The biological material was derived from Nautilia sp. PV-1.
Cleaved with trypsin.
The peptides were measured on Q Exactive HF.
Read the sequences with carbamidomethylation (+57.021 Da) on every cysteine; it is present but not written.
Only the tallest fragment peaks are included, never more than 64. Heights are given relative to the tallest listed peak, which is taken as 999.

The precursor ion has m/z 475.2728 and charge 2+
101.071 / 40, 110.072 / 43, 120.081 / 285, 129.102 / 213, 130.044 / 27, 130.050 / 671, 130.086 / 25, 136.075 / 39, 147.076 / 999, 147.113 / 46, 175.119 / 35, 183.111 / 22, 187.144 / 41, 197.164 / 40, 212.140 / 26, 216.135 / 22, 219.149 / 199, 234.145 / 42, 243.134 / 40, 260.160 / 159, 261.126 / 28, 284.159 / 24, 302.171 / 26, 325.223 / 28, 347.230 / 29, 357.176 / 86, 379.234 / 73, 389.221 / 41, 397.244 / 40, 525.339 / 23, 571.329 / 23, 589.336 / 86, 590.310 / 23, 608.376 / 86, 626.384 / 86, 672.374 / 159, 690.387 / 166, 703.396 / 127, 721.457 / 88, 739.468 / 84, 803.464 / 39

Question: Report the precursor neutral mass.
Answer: 948.531 Da, where the mass equals 2 times (m/z − 1.00728).

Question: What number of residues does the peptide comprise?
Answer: 8 residues in total.

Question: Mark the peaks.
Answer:
Imm-Q	101.071
y1-NH3	130.050
y1	147.076
b2-CH4SO	212.140
y2-NH3	243.134
y2	260.160
internal M[Oxidation]L	261.126
internal SLT-H2O	284.159
internal SLT	302.171
b3-CH4SO	325.223
b3	389.221
b5-CH4SO	525.339
b5-H2O	571.329
b5	589.336
b6-CH4SO	626.384
b6-H2O	672.374
b6	690.387
b7-CH4SO	739.468
b7	803.464

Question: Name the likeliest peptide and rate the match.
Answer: KM[Oxidation]LSLTLQ
Confidence: confident

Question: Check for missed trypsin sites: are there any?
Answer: The number of missed sites is 1: after K1.

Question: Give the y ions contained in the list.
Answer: y1 and y2.